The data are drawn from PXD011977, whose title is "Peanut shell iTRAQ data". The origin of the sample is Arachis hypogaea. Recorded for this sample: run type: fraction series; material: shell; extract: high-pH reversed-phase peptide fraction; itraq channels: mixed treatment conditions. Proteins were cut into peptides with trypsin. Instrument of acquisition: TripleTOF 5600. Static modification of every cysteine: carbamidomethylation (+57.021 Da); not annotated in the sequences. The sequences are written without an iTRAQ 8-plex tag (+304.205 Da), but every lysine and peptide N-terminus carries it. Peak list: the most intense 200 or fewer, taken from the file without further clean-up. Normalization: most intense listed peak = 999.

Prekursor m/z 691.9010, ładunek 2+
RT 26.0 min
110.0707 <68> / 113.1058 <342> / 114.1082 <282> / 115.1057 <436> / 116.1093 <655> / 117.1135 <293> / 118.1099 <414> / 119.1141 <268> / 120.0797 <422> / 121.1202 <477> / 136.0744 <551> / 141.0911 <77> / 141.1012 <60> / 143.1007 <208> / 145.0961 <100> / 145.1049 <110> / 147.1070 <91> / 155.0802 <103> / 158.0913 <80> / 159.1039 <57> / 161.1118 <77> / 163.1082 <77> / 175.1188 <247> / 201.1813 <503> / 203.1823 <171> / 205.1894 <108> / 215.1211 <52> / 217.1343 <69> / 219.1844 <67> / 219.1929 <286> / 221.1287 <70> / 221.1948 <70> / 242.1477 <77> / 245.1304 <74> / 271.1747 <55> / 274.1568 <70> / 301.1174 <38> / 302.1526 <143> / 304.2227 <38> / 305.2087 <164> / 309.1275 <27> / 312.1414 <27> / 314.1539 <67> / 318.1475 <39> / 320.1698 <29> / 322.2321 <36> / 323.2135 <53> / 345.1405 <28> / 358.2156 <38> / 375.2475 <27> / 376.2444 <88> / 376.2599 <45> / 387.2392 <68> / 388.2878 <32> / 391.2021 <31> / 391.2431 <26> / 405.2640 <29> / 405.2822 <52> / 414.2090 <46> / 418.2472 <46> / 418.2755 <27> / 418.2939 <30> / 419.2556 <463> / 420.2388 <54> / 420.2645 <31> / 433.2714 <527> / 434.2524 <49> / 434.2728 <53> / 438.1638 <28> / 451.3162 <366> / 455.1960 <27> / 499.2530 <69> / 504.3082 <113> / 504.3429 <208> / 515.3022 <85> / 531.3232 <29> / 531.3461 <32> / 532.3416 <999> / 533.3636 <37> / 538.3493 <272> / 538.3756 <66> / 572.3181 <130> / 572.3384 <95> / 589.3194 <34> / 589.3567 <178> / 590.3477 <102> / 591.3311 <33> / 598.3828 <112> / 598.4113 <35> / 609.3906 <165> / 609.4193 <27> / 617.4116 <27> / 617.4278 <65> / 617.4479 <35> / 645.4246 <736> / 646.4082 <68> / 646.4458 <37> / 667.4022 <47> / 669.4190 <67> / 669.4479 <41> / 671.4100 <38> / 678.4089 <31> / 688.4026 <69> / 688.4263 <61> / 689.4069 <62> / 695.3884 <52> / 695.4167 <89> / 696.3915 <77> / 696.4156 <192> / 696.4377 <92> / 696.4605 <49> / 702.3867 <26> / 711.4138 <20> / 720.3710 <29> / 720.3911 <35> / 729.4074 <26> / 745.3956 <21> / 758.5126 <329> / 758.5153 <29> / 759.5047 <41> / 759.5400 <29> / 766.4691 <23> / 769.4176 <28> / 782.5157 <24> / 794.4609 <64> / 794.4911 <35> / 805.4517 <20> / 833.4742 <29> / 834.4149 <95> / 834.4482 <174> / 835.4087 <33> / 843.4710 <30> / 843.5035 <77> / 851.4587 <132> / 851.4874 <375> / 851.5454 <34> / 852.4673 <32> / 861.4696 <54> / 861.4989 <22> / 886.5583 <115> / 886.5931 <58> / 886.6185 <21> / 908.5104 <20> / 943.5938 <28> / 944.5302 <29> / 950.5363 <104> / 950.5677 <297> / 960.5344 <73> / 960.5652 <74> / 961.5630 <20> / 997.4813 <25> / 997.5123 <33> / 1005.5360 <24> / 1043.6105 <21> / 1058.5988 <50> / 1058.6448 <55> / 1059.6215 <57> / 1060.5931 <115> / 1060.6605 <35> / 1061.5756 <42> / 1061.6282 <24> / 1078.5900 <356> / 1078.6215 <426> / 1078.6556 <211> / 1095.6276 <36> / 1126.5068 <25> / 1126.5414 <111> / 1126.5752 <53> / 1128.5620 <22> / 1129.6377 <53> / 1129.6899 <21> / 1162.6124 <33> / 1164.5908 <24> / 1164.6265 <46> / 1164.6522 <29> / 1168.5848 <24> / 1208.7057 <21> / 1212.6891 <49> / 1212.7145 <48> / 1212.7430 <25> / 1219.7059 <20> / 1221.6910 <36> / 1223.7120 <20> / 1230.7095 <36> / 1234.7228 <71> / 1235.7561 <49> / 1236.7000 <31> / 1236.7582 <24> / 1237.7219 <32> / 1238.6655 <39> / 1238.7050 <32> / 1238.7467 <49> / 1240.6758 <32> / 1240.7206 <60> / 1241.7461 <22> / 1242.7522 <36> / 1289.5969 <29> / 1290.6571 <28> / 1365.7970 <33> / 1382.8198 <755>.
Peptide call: QVYVGPFLR (almost certain, 99%)
Chemical formula: C59[13C]7H103N16[15N]O15; Share of listed intensity explained: 37%; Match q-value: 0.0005; Protein: Polyadenylate-binding protein (Ahy_B10g103251, A0A444X3D0); Measured neutral mass: 1381.787 Da
Fragment assignments: 113.11 [reporter ion] | 114.11 [reporter ion] | 115.11 [reporter ion] | 116.11 [reporter ion] | 117.11 [reporter ion] | 118.11 [reporter ion] | 119.11 [reporter ion] | 121.12 [reporter ion] | 136.07 [imm. Y] | 158.09 [y1-NH3] | 175.12 [y1] | 271.17 [y2-NH3] | 405.28 [a1] | 418.25 [y3-NH3] | 433.27 [b1] | 434.27 [b1 M+1] | 504.34 [a2] | 515.30 [y4-NH3] | 532.34 [b2] | 572.32 [y5-NH3] | 589.36 [y5] | 667.40 [a3] | 688.40 [y6] | 689.41 [y6 M+1] | 695.42 [b3] | 794.46 [b4] | 833.47 [b5-H2O] | 834.45 [y7-NH3] | 851.49 [b5] | 950.54 [y8] | 1078.59 [b7-NH3] | 1095.63 [b7] | 1208.71 [b8]
Another precursor seems to contribute: NLILQGDATFSASK, charge 3, m/z 691.72; its peaks: 451.32 [y1] | 538.35 [y2] | 609.39 [y3] | 645.42 [b3] | 696.42 [y4] | 758.51 [b4] | 944.53 [y6]